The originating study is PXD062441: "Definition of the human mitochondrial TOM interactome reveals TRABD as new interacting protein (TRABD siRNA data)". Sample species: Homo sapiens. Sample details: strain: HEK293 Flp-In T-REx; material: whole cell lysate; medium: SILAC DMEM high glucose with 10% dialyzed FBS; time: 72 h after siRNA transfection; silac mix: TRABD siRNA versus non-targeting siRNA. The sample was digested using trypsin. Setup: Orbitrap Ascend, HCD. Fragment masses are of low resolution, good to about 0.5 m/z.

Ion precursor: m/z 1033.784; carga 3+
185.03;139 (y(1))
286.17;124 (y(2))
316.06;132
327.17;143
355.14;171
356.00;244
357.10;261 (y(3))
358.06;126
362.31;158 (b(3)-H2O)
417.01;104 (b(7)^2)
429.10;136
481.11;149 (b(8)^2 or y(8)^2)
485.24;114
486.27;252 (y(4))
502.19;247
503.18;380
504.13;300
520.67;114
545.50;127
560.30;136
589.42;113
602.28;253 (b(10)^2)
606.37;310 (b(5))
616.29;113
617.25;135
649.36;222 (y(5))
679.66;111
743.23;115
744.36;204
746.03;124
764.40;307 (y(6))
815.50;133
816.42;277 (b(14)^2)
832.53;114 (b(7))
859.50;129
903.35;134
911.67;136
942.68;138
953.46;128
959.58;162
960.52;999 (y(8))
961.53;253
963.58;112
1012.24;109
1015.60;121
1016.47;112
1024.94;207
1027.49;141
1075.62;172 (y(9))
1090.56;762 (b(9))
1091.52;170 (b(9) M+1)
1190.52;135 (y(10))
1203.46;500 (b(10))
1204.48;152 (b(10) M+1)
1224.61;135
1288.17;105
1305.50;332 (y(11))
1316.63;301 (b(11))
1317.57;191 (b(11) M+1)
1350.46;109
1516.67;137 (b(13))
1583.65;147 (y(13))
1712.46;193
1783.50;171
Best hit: HLEPEPEEEIIAEDYDDDPVDYEATR(+10) - secure
Chemical formula: C127[13C]6H193N27[15N]4O54; Calculated mass: 3098.3392 Da; Matched intensity: 53%; Bond coverage: 17 of 25; Protein's organism: Homo sapiens; Precursor neutral mass: 3098.330 Da